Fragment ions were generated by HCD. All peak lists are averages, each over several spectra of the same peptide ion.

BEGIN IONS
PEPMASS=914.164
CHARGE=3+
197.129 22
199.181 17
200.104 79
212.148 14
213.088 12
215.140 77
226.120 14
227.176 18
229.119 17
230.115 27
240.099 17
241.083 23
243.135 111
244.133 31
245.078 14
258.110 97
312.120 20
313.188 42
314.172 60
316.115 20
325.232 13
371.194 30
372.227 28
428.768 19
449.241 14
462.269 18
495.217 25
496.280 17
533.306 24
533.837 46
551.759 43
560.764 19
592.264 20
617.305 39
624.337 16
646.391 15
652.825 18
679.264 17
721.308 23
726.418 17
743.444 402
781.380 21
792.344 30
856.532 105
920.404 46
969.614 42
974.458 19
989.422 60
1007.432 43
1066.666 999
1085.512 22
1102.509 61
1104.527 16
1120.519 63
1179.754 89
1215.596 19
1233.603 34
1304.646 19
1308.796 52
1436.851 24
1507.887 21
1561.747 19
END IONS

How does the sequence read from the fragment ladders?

For precursor m/z 914.164 and charge 3+: neutral mass 2739.470 Da.

For the y series, read from the C-terminus and start from water plus a proton (19.018):
y? 462.269: +443.251 = a gap, not read here
y? 533.306: +71.037 = A
y? 646.391: +113.085 = L/I
y? 743.444: +97.053 = P
y? 856.532: +113.088 = L/I
y? 969.614: +113.082 = L/I
y? 1066.666: +97.052 = P
y? 1179.754: +113.088 = L/I
y? 1308.796: +129.042 = E
y? 1436.851: +128.055 = Q
y? 1507.887: +71.036 = A
The last y ion falls 1232.59 short of MH+, which corresponds to a gap, not read here

b ions: N-terminus first, starting mass one proton (1.007):
b2 243.135: +242.128 = a gap consistent with E + L/I, or K + N
b3 314.172: +71.037 = A
b5 592.264: +278.092 = a gap consistent with D + Y, or F + M, or M + M(+15.99)
b6 721.308: +129.044 = E
b7 792.344: +71.036 = A
b8 920.404: +128.060 = Q
b9 1007.432: +87.028 = S
b10 1120.519: +113.087 = L/I
b11 1233.603: +113.084 = L/I
b12 1304.646: +71.043 = A
b14 1561.747: +257.101 = a gap consistent with A + W, or E + Q

From these steps alone: {242.128}A{278.092}EAQSLLAQELPLLPLA{443.251}. L is written for L/I.

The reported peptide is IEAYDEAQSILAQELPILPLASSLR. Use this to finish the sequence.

Gap 242.128 -> IE (242.127)
Gap 278.092 -> YD (278.090)
Gap 443.251 -> SSLR (443.249)
The peptide's calculated mass is 2739.469 Da.

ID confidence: 99%
Peak assignments: int IL-CO = 199.181, int AQ = 200.104, a2 = 215.140, int IL = 227.176, int QE-CO = 230.115, int QE-H2O = 240.099, b2 = 243.135, int DE = 245.078, int QE = 258.110, int LAQ = 313.188, b3 = 314.172, int DEA = 316.115, int QEL = 371.194, y7++ = 372.227, y8++ = 428.768, y4 = 462.269, y5 = 533.306, y10++ = 533.837, b5 = 592.264, y6 = 646.391, b6 = 721.308, y7-NH3 = 726.418, y7 = 743.444, b7 = 792.344, y8 = 856.532, b8 = 920.404, y9 = 969.614, b9-H2O = 989.422, b9 = 1007.432, y10 = 1066.666, b10-H2O = 1102.509, b10 = 1120.519, y11 = 1179.754, b11-H2O = 1215.596, b11 = 1233.603, b12 = 1304.646, y12 = 1308.796, y13 = 1436.851, y14 = 1507.887, b14 = 1561.747